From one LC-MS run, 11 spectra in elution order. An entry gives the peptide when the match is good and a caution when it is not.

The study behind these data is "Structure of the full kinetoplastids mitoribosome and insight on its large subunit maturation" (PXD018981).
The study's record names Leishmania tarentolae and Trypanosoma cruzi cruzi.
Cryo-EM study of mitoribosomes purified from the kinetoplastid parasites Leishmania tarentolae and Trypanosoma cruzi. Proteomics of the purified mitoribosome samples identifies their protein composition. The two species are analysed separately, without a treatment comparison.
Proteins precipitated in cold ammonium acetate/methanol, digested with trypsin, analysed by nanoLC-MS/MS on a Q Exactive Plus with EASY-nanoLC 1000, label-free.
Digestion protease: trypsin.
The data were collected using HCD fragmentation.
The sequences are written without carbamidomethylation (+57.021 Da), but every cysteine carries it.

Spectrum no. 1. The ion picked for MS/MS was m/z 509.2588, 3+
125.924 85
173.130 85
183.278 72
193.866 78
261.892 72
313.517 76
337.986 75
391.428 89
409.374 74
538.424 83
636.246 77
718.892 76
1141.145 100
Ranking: no confident match

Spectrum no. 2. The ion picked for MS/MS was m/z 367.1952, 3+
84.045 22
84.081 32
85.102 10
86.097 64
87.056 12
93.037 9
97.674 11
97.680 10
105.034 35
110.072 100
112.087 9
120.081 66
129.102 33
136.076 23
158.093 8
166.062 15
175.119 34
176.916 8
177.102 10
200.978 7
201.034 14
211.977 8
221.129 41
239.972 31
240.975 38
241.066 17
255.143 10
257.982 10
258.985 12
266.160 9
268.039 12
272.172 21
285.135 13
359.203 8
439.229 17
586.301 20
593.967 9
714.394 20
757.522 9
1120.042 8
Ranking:
- TFHKFTYR (80%)
- another sequence or form (20%)
Ions assigned: {"y1": 175.119, "y3": 439.229, "y4": 586.301, "y5": 714.394, "y1-NH3": 158.093, "y4-NH3++": 285.135, "a2": 221.129, "internal HK": 266.160, "immonium K-NH3": 84.081, "immonium H": 110.072, "immonium R-NH3": 112.087, "immonium F": 120.081, "immonium Y": 136.076}

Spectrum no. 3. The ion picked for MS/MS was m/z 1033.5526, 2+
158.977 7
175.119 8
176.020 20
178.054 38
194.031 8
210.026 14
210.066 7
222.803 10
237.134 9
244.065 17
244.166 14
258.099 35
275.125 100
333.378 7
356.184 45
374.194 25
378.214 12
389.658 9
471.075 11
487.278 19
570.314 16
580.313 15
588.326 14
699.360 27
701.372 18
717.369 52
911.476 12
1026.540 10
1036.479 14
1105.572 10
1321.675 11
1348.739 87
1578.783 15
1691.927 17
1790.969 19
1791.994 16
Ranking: unidentified
Part of the spectrum fits: HHVLTEPPKPVEWRDPK/2 at m/z 1033.05, with y2 244.166, b2 275.125, b3 374.194, b4 487.278, b5 588.326, y5 701.372, b6 717.369, b8 911.476, y8 1026.540, y11 1348.739, y15 1790.969

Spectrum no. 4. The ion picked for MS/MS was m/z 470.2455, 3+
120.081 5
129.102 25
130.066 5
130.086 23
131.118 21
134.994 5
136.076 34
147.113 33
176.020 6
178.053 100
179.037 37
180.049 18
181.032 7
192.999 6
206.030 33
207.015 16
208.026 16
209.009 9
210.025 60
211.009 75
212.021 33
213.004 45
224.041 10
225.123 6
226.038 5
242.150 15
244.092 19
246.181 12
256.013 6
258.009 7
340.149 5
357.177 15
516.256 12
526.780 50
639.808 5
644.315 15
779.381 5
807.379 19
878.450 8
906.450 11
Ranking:
- LQDPRFDQYVK (90%)
Formula: C64H97N17O19
Protein: Trichohyalin (LtaPh_2210000, A0A640KG94)
Residues whose order the peaks leave open: L1-Q2, P4-Y9
Ions assigned: {"y1": 147.113, "y2": 246.181, "y8++": 526.780, "b2": 242.150, "b3": 357.177, "y1-H2O": 129.102, "y1-NH3": 130.086, "y10-NH3++": 639.808, "b2-NH3": 225.123, "b3-NH3": 340.149, "internal DPRF": 516.256, "internal PRFDQ": 644.315, "internal PRFDQY": 807.379, "immonium F": 120.081, "immonium Y": 136.076}

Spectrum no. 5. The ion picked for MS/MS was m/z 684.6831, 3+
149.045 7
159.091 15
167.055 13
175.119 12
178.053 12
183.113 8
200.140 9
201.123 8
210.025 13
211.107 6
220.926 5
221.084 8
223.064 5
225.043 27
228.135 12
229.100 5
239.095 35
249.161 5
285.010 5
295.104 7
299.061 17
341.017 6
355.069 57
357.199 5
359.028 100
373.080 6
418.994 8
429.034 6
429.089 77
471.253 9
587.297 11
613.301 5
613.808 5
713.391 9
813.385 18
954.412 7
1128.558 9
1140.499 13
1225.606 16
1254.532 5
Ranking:
- DLKNPMKPPAFPEPWER (90%)
Formula: C95H142N24O25S
Protein: Uncharacterized protein (LtaPh_2409100, A0A640KI98)
Residues whose order the peaks leave open: D1-N4, P5-K7, P9-F11, P12-E13, P14-E16
Ions assigned: {"y1": 175.119, "y4": 587.297, "y6": 813.385, "y9": 1128.558, "y10": 1225.606, "y10++": 613.301, "b4": 471.253, "b2-H2O": 211.107, "a2": 201.123, "immonium W": 159.091, "y10++ 13C": 613.808}

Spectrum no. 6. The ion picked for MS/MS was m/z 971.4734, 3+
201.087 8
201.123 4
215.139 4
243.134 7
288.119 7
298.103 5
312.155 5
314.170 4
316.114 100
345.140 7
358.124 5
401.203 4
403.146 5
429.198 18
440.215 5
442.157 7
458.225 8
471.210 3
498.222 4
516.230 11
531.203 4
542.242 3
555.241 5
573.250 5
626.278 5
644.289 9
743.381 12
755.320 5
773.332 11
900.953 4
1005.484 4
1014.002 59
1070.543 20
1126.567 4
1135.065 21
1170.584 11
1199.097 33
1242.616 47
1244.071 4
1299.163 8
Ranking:
- DAELSGAELPEVTDEEANRYHNLALR (90%)
Formula: C123H194N36O46
Protein: Trichohyalin (LtaPh_2210000, A0A640KG94)
Residues whose order the peaks leave open: D1-E3, P10-E11, V12-D14, E15-R26
Ions assigned: {"y12++": 743.381, "y15++": 900.953, "y17++": 1014.002, "y18++": 1070.543, "y19++": 1135.065, "y20++": 1170.584, "y21++": 1199.097, "y22++": 1242.616, "y23++": 1299.163, "b3": 316.114, "b4": 429.198, "b5": 516.230, "b6": 573.250, "b7": 644.289, "b8": 773.332, "y17-NH3++": 1005.484, "b3-H2O": 298.103, "b5-H2O": 498.222, "b6-H2O": 555.241, "b7-H2O": 626.278, "b8-H2O": 755.320, "a3": 288.119, "a4": 401.203, "internal AE": 201.087, "internal LS": 201.123, "internal EL-CO": 215.139, "internal EL": 243.134, "internal AEL": 314.170, "internal SGAE": 345.140, "internal PEVTD": 542.242}

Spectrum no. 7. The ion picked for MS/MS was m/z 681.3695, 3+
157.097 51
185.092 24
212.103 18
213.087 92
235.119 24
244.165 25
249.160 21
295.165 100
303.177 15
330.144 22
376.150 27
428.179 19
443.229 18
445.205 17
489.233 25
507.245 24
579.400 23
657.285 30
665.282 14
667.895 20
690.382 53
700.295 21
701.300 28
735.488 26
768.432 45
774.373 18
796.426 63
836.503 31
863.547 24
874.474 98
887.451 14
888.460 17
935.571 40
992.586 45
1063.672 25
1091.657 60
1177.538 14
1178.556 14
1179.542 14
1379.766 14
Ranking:
- GVPLRLVQEVKDSNPDYI (90%)
Formula: C91H148N24O29
Protein: GTP-binding protein-like protein (LtaPh_2602600, A0A640KJ98)
Residues whose order the peaks leave open: G1-V2, P3-V7, K11-D12, S13-N14, P15-D16, Y17-I18
Ions assigned: {"y2": 295.165, "y4": 507.245, "b2": 157.097, "b7": 735.488, "b8": 863.547, "b9": 992.586, "b10": 1091.657, "b12++": 667.895, "b14++": 768.432, "b16++": 874.474, "y4-H2O": 489.233, "internal PD-CO": 185.092, "internal NP": 212.103, "internal PD": 213.087, "internal PDY": 376.150, "internal KDSN": 445.205, "internal PLRLV": 579.400}

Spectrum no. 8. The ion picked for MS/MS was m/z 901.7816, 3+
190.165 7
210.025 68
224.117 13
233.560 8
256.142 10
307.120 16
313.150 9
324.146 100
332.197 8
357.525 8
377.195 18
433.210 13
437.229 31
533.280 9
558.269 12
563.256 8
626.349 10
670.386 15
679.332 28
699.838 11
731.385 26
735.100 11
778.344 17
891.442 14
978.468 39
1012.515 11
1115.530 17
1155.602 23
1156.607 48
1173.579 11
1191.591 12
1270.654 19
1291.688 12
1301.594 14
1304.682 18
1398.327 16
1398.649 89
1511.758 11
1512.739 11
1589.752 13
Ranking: unknown
Part of the spectrum fits: WHLNQPGSATVLPWHSLNTADMAR/3 at m/z 901.45, with b2 324.146, y3 377.195, b3 437.229, b5 679.332, y9 978.468, y10 1115.530, b11 1191.591, b12 1304.682, y12 1398.649

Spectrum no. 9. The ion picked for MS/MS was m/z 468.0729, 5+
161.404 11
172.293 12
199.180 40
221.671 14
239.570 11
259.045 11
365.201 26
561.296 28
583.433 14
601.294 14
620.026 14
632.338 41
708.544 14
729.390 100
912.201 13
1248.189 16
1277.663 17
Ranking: unassigned

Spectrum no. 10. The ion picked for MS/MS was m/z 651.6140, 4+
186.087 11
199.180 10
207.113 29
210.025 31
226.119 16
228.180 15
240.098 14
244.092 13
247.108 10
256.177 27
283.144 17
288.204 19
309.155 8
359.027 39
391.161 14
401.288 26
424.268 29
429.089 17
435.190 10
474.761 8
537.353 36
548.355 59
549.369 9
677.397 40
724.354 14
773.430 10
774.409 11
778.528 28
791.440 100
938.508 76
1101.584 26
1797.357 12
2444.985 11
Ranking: none found
Part of the spectrum fits: RVPALLKPQQGGQQYFNEFLIR/4 at m/z 651.36, with b2 256.177, y2 288.204, y3 401.288, b4 424.268, b5 537.353, y4 548.355, y5 677.397, b7 778.528, y6 791.440, y7 938.508

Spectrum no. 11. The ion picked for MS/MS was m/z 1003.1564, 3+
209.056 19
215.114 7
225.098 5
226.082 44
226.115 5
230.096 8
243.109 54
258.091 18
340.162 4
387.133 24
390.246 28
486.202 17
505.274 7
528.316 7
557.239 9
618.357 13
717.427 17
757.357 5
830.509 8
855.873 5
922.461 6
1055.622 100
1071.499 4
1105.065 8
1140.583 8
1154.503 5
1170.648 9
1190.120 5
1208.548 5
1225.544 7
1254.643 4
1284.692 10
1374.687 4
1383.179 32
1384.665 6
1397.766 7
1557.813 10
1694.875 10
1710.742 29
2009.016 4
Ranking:
- NQPCEVASLWQHCLNDPQIVLDSKR (99%)
Formula: C128H203N39O41S2
Protein: Uncharacterized protein (LtaPh_3001100, A0A640KMV1)
Residues whose order the peaks leave open: N1-Q2, S8-L9, W10-Q11, P17-Q18, S23-R25
Ions assigned: {"y3": 390.246, "y4": 505.274, "y5": 618.357, "y6": 717.427, "y7": 830.509, "y9": 1055.622, "y9++": 528.316, "y10": 1170.648, "y11": 1284.692, "y12": 1397.766, "y13": 1557.813, "y14": 1694.875, "y16": 2009.016, "y18++": 1105.065, "y19++": 1140.583, "y20++": 1190.120, "y21++": 1254.643, "y23++": 1383.179, "y23+++": 922.461, "b2": 243.109, "b3": 340.162, "b2-H2O": 225.098, "b2-NH3": 226.082, "a2": 215.114, "internal PC-CO": 230.096, "internal PC": 258.091, "internal PCE": 387.133, "internal PCEV": 486.202, "internal PCEVA": 557.239}